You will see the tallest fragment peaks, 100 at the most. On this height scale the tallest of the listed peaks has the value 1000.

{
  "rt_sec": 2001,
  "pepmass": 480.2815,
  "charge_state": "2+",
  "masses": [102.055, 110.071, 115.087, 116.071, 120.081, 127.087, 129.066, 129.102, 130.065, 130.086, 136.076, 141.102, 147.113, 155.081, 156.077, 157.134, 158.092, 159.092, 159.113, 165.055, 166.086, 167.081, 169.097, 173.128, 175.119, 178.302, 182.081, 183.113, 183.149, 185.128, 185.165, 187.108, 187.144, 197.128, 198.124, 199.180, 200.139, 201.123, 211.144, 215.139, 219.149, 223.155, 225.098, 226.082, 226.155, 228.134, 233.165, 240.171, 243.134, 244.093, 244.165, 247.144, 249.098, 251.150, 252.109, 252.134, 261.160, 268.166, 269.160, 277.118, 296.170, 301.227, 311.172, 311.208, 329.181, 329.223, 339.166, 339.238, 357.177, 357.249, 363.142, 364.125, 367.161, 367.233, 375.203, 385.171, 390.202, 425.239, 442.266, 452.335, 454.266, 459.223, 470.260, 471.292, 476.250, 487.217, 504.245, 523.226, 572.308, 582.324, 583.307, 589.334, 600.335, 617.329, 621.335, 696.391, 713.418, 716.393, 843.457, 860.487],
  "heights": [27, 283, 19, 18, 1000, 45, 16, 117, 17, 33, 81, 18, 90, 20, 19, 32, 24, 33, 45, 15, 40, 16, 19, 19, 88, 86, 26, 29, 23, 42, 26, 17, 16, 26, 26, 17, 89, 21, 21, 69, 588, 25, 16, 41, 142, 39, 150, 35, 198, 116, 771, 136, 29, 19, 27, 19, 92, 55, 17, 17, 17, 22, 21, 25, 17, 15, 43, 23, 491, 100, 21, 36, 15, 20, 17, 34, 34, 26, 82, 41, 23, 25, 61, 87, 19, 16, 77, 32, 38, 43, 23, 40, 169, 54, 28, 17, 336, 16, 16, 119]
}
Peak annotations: 102.06 Imm-E | 120.08 Imm-F | 129.10 y1-H2O | 130.09 y1-NH3 | 147.11 y1 | 183.15 internal-LP-CO | 200.14 internal-NL-CO | 211.14 internal-LP | 215.14 internal-LE-CO | 219.15 a2 | 226.08 internal-EN-H2O | 226.16 y2-H2O | 228.13 internal-NL | 233.17 internal-FL-CO | 243.13 internal-LE | 244.09 internal-EN | 244.17 y2 | 247.14 b2 | 261.16 internal-FL | 339.17 internal-LEN-H2O | 339.24 y3-H2O | 357.18 internal-LEN | 357.25 y3 | 390.20 internal-FLE | 454.27 y4-NH3 | 470.26 internal-LENL | 471.29 y4 | 504.25 internal-FLEN | 582.32 y5-H2O | 583.31 y5-NH3 | 600.34 y5 | 696.39 y6-NH3 | 713.42 y6 | 716.39 b6 | 843.46 y7-NH3 | 860.49 y7
Leading candidate: VFLENLPK 0.99
Mods: none
Intensity explained: 72%
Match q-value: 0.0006
From protein: RRM domain-containing protein (O3P69_000744, A0AAW0US03)
Species: Scylla paramamosain
Observed mass: 958.548 Da
Stretches of unproven order: none

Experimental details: Species sampled: Scylla paramamosain. Protein cleavage by trypsin. The peptide ions were fragmented by HCD; the mass spectrometer was Orbitrap Fusion Lumos.